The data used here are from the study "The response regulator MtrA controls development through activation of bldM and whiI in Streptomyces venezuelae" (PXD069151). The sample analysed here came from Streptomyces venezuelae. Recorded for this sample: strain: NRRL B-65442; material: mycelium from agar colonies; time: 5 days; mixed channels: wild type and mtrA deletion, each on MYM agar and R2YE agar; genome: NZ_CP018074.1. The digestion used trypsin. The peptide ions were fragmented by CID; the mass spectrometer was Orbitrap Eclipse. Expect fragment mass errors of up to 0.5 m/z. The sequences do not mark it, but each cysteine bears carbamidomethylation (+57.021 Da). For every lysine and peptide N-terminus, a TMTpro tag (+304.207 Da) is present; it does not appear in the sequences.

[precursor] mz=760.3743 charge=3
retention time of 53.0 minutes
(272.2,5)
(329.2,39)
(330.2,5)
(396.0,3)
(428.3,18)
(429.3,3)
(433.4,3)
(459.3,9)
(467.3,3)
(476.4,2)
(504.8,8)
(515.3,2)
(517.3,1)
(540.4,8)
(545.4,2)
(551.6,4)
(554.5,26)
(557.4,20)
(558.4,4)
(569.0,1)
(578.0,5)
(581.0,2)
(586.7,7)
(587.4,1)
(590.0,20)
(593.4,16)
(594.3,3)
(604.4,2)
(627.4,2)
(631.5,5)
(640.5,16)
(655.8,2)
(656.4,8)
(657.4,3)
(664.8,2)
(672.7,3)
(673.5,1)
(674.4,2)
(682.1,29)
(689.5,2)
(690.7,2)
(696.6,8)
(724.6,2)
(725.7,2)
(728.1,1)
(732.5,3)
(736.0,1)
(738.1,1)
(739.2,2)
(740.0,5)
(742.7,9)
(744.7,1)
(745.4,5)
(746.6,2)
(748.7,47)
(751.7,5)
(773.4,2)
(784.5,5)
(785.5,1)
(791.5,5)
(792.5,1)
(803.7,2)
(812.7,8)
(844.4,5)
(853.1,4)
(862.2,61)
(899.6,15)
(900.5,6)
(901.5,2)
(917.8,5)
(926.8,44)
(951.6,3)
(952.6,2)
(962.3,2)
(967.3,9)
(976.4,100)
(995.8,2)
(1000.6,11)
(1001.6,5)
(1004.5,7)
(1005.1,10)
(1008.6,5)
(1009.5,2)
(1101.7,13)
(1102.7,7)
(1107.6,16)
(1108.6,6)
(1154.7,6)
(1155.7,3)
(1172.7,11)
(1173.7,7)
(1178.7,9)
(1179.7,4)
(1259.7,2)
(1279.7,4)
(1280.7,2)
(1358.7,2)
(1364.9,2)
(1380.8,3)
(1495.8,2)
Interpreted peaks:
m/z 272.2: y2
m/z 329.2: y3
m/z 428.3: y4
m/z 557.4: y5
m/z 656.4: y6
m/z 784.5: y7
m/z 899.6: y8
m/z 1000.6: y9
m/z 1101.7: y10
m/z 551.6: y10++
m/z 1172.7: y11
m/z 433.4: b2
m/z 593.4: b3
m/z 791.5: b5
m/z 951.6: b6
m/z 1008.6: b7
m/z 1107.6: b8
m/z 554.5: b8++
m/z 1178.7: b9
m/z 590.0: b9++
m/z 1279.7: b10
m/z 640.5: b10++
m/z 1380.8: b11
m/z 1495.8: b12
m/z 748.7: b12++
m/z 812.7: b13++
m/z 862.2: b14++
m/z 926.8: b15++
m/z 976.4: b16++
m/z 1004.5: b17++
m/z 540.4: y5-NH3
m/z 1154.7: y11-H2O
m/z 773.4: b5-H2O
m/z 631.5: b10-H2O++
m/z 682.1: b11-H2O++
m/z 853.1: b14-H2O++
m/z 967.3: b16-H2O++
m/z 429.3: y4 isotope
m/z 558.4: y5 isotope
m/z 594.3: b3 isotope
m/z 657.4: y6 isotope
m/z 785.5: y7 isotope
m/z 792.5: b5 isotope
m/z 900.5: y8 isotope
m/z 952.6: b6 isotope
m/z 1001.6: y9 isotope
m/z 1009.5: b7 isotope
m/z 1102.7: y10 isotope
m/z 1108.6: b8 isotope
m/z 1173.7: y11 isotope
m/z 1179.7: b9 isotope
m/z 1280.7: b10 isotope
Hits: {"GACPTCGVATTDQVEVGPR": "very high, 99%"}
Share of listed intensity explained: 81% | Bonds covered: 15 of 18 | From protein: DNA-binding protein (DEJ46_36650, A0A5P2B0Z8) | Protein positions: 216-234 | Taxon: Streptomyces venezuelae | Neutral mass: 2278.101 Da | Order taken from the database: G1-A2, P4-T5, P18-R19